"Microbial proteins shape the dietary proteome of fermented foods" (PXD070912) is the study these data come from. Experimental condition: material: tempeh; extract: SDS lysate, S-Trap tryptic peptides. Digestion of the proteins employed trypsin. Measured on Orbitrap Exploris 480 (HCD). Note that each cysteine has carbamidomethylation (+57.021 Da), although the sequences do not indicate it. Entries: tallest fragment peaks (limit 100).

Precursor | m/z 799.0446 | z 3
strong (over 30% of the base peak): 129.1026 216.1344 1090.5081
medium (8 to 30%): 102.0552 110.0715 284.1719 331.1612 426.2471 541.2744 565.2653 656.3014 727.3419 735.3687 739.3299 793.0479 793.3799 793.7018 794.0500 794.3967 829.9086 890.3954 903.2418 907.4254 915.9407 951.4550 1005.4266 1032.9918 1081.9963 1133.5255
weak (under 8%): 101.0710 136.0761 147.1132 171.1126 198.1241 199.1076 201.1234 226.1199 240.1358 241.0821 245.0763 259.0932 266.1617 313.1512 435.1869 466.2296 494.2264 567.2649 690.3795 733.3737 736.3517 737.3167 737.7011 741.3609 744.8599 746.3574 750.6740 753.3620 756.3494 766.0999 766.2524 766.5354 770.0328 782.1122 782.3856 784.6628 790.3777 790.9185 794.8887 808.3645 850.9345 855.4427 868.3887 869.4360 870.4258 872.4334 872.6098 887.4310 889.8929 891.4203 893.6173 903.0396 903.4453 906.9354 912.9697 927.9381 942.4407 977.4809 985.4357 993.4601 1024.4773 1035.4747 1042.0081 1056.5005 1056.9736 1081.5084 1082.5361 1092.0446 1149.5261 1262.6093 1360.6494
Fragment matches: y1 (147.1132) | y2 (284.1719) | y4 (426.2471) | y5 (541.2744) | y6 (656.3014) | y7 (727.3419) | y8 (890.3954) | y9 (1005.4266) | y10 (1133.5255) | y10²⁺ (567.2649) | y12 (1360.6494) | y13²⁺ (744.8599) | y14²⁺ (794.3967) | y15²⁺ (829.9086) | y16²⁺ (887.4310) | y17²⁺ (915.9407) | y18²⁺ (951.4550) | y19²⁺ (1032.9918) | y20²⁺ (1090.5081) | y21³⁺ (770.0328) | b2 (216.1344) | b3 (331.1612) | b4 (494.2264) | b5 (565.2653) | b7 (737.3167) | b9 (907.4254) | b10 (1035.4747) | b11 (1149.5261) | b12 (1262.6093) | b14²⁺ (753.3620) | b16²⁺ (870.4258) | b17²⁺ (927.9381) | b18²⁺ (985.4357) | b20²⁺ (1056.5005) | y1-H2O (129.1026) | y2-H2O (266.1617) | y13-NH3²⁺ (736.3517) | y17-H2O²⁺ (906.9354) | y18-H2O²⁺ (942.4407) | y19-NH3²⁺ (1024.4773) | y20-H2O²⁺ (1081.5084) | y20-NH3²⁺ (1081.9963) | b2-H2O (198.1241) | b2-NH3 (199.1076) | b3-H2O (313.1512) | a4 (466.2296) | parent-H2O³⁺ (793.0479) | parent-NH3³⁺ (793.3799) | AV internal (171.1126) | immonium Q (101.0710) | immonium H (110.0715) | immonium Y (136.0761)
Leading candidate: SKDYAGDAVQNIKDYAN[Deamidated]DAAHK - confident, 99%
Modifications: deamidation on N17; Molecular formula: C102H155N29O38; Calculated monoisotopic mass: 2394.1088 Da; Matched intensity: 68%; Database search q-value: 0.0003; Measured neutral mass: 2394.112 Da; Residues whose order the peaks leave open: none